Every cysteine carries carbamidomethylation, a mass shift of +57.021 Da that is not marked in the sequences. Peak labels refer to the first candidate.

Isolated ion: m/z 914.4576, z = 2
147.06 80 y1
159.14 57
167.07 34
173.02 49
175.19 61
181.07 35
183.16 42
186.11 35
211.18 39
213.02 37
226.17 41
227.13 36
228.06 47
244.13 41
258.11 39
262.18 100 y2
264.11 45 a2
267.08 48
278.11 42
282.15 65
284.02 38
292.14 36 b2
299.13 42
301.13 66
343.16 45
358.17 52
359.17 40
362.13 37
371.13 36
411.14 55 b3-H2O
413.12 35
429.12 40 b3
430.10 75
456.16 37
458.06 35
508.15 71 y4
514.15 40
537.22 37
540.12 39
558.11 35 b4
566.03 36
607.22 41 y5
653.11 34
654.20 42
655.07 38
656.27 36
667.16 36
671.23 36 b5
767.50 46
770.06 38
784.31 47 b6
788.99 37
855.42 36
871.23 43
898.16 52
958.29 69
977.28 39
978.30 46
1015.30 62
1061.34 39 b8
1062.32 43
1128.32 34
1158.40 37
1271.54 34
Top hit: KYHELLNYCVFVDK, probability 0.99
Mods: only the fixed ones | Formula: C85H126N20O23S | Matched intensity: 22% | Bonds covered: 10 of 13 | Stretches of unproven order: K1-Y2, N7-Y8, F11-V12

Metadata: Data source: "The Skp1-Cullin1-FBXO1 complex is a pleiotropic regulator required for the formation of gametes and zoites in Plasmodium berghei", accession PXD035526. Sample origin: Plasmodium berghei anka. Formaldehyde-fixed parasites lysed in RIPA, anti-HA magnetic bead immunoprecipitation, on-bead urea reduction/alkylation and trypsin digestion, C18 desalting; nanoLC-ESI-MS/MS DDA on Q Exactive Plus or Orbitrap Fusion Lumos, 90 min C18 gradient. Sample conditions: strain: ANKA; extract: anti-HA co-immunoprecipitation. Low-resolution MS/MS; allow 0.5 m/z on fragment masses.